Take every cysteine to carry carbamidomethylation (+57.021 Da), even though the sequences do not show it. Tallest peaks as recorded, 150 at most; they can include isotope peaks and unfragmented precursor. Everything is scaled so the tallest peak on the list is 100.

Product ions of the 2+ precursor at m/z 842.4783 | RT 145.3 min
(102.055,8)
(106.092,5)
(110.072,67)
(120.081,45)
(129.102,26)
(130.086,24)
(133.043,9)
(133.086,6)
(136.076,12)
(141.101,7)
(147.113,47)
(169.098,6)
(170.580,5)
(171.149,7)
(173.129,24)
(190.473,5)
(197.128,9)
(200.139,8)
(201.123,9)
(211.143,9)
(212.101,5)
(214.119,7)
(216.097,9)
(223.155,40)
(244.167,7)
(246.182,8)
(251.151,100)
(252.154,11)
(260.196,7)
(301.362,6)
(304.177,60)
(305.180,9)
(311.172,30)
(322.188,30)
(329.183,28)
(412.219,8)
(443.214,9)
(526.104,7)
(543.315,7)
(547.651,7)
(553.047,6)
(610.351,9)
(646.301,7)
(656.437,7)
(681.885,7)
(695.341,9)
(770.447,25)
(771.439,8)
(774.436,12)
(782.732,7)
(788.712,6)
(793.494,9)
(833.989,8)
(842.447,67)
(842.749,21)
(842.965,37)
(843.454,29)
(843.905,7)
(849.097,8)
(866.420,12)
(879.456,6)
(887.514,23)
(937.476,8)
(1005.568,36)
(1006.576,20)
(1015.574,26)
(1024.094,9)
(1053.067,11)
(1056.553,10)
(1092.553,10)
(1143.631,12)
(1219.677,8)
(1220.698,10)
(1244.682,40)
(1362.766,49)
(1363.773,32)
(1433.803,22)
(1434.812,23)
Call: HLAPFLPN(deam)HPVISLK [90%]
Mods: deamidation on N8
Chemical formula: C81H126N20O19
Calculated mass: 1682.9508 Da
Precursor error: -5.2 ppm
Bond coverage: 7 of 14
Fragment assignments: imm(H) 110.072, imm(F) 120.081, y1-H2O 129.102, y1-NH3 130.086, internal-AP-CO 141.101, y1 147.113, internal-AP 169.098, internal-IS-CO 173.129, internal-PV 197.128, internal-IS 201.123, internal-LP 211.143, a2 223.155, b2 251.151, b2 iso1 252.154, y2 260.196, b3-H2O 304.177, b3-H2O iso1 305.180, b3 322.188, y6 656.437, y12++ 681.885, y7 793.494, y9 1005.568, y9 iso1 1006.576, y12 1362.766, y12 iso1 1363.773, y13 1433.803, y13 iso1 1434.812

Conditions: Sample origin: Homo sapiens. Sample details: method: Q Exactive, LC-MS/MS. Peptides were produced with trypsin as the protease. Fragmented using HCD.